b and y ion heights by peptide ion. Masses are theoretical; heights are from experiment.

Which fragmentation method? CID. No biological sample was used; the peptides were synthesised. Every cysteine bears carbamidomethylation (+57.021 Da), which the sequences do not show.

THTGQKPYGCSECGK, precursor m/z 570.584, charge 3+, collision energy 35
239.11   20 [b2+]; 340.16   3 [b3+]; 364.16   3 [y3+]; 457.23   2 [b8++]; 525.24   2 [b5+]; 529.21   15 [y9++]; 565.76   1 [b10++]; 580.24   2 [y5+];
593.26   4 [y10++]; 653.34   2 [b6+]; 673.79   2 [b12++]; 685.79   46 [y12++]; 736.32   100 [y13++]; 740.27   1 [y6+]; 782.32   4 [b14++]; 797.29   5 [y7+];
960.35   1 [y8+]; 1057.41   9 [y9+]

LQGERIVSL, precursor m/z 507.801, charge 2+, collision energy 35
219.13   39 [y2+]; 242.15   30 [b2+]; 299.17   2 [b3+]; 318.20   4 [y3+]; 349.20   1 [b6++]; 387.23   1 [y7++]; 398.74   13 [b7++]; 428.21   11 [b4+];
442.25   31 [b8++]; 451.26   14 [y8++]; 584.32   3 [b5+]; 587.39   4 [y5+]; 697.40   13 [b6+]; 716.43   3 [y6+]; 773.45   100 [y7+]; 796.47   82 [b7+];
883.50   6 [b8+]; 901.51   3 [y8+]

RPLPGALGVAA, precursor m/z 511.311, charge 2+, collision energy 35
161.09   5 [y2+]; 254.16   3 [b2+]; 317.18   1 [y4+]; 367.25   5 [b3+]; 381.73   5 [b8++]; 430.27   3 [y5+]; 431.27   64 [b9++]; 464.30   2 [b4+];
466.79   100 [b10++]; 501.30   8 [y6+]; 592.36   3 [b6+]; 655.38   4 [y8+]; 705.44   6 [b7+]; 762.46   11 [b8+]; 768.46   3 [y9+]; 861.53   25 [b9+]

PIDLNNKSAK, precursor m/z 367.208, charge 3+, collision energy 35
147.11   5 [y1+]; 211.14   8 [b2+]; 218.15   2 [y2+]; 274.16   3 [y5++]; 305.18   12 [y3+]; 326.17   13 [b3+]; 331.19   4 [y6++]; 387.73   22 [y7++];
433.28   6 [y4+]; 439.26   6 [b4+]; 441.74   3 [b8++]; 445.24   100 [y8++]; 477.26   7 [b9++]; 501.78   35 [y9++]; 547.32   3 [y5+]; 553.30   2 [b5+];
661.36   4 [y6+]

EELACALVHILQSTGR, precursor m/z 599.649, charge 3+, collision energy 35
232.14   8 [y2+]; 259.09   3 [b2+]; 274.64   3 [y5++]; 331.19   3 [y6++]; 333.19   8 [y3+]; 372.18   2 [b3+]; 420.22   22 [y4+]; 443.21   4 [b4+];
456.26   24 [y8++]; 505.79   33 [y9++]; 512.25   5 [b9++]; 548.28   53 [y5+]; 562.33   51 [y10++]; 568.79   7 [b10++]; 625.33   5 [b11++]; 661.36   15 [y6+];
674.28   1 [b6+]; 677.87   100 [y12++]; 689.36   6 [b12++]; 713.39   53 [y13++]; 732.88   2 [b13++]; 769.93   20 [y14++]; 774.45   14 [y7+]; 783.40   5 [b14++];
811.91   2 [b15++]; 834.45   2 [y15++]; 911.51   4 [y8+]; 1010.57   2 [y9+]

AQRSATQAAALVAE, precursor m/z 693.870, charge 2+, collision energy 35
219.10   3 [y2+]; 318.17   3 [y3+]; 356.20   1 [b3+]; 431.25   4 [y4+]; 443.24   2 [b4+]; 478.75   18 [b10++]; 502.29   4 [y5+]; 514.27   9 [b5+];
535.29   63 [b11++]; 573.32   3 [y6+]; 584.83   100 [b12++]; 594.32   1 [y12++]; 615.32   2 [b6+]; 620.34   47 [b13++]; 644.36   3 [y7+]; 658.35   5 [y13++];
743.38   3 [b7+]; 814.42   5 [b8+]; 885.45   9 [b9+]; 956.49   13 [b10+]; 1069.57   22 [b11+]; 1168.64   6 [b12+]